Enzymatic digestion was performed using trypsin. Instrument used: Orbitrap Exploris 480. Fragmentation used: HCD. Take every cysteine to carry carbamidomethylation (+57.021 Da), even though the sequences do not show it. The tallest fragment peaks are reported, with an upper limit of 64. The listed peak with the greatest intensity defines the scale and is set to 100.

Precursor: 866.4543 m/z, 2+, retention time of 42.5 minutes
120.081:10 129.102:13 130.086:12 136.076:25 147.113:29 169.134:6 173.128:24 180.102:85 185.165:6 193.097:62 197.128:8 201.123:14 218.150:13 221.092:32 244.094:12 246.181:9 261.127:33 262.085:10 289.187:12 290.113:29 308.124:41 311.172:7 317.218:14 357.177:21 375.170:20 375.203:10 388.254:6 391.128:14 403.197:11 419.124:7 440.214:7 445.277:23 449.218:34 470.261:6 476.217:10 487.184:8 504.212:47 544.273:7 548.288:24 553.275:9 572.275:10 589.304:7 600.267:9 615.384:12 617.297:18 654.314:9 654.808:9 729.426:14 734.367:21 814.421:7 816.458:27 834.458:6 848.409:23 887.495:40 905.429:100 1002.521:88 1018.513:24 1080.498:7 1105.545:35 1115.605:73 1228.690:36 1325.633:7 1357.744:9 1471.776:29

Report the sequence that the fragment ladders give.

Precursor: m/z 866.4543; charge: 2+; neutral mass: 1730.894 Da.

With water plus a proton (19.018) as the starting point, the y ladder from the C-terminus reads:
y1 147.113: +128.095 = K
y2 246.181: +99.068 = V
y3 317.218: +71.037 = A
y4 388.254: +71.036 = A
y5 445.277: +57.023 = G
y7 615.384: +170.107 = a gap consistent with A + V, or G + L/I
y8 729.426: +114.042 = N
y9 816.458: +87.032 = S
y10 887.495: +71.037 = A
y11 1002.521: +115.026 = D
y12 1115.605: +113.084 = L/I
y13 1228.690: +113.085 = L/I
y14 1357.744: +129.054 = E
y15 1471.776: +114.032 = N
Step from the final y ion to the whole peptide (MH+): 260.13 = a gap consistent with L/I + M(+15.99), or P + Y

From the N-terminus, the b series, with one proton (1.007) as its origin:
b2 261.127: +260.120 = a gap consistent with L/I + M(+15.99), or P + Y
b3 375.170: +114.043 = N
b4 504.212: +129.042 = E
b5 617.297: +113.085 = L/I

Partial sequence: (260.120 Da)NELLDASN(170.107 Da)GAAVK. Leu and Ile weigh the same, so both are written L.

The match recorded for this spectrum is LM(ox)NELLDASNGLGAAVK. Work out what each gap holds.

LM(ox) weighs 260.119, for the gap of 260.120.
GL weighs 170.106, for the gap of 170.107.
Whole peptide: calculated 1730.887 Da, measured 1730.894.

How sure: 99%
Fragment ions:
129.102: y1-H2O
130.086: y1-NH3
147.113: y1
197.128: b2-CH4SO
246.181: y2
261.127: b2
311.172: b3-CH4SO
317.218: y3
357.177: int. NEL
375.170: b3
388.254: y4
391.128: int. M(ox)NE
440.214: b4-CH4SO
445.277: y5
470.261: int. NELL
476.217: a4
487.184: b4-NH3
504.212: b4
589.304: a5
600.267: b5-NH3
615.384: y7
617.297: b5
729.426: y8
816.458: y9
834.458: precursor-CH4SO++
887.495: y10
1002.521: y11
1115.605: y12
1228.690: y13
1357.744: y14
1471.776: y15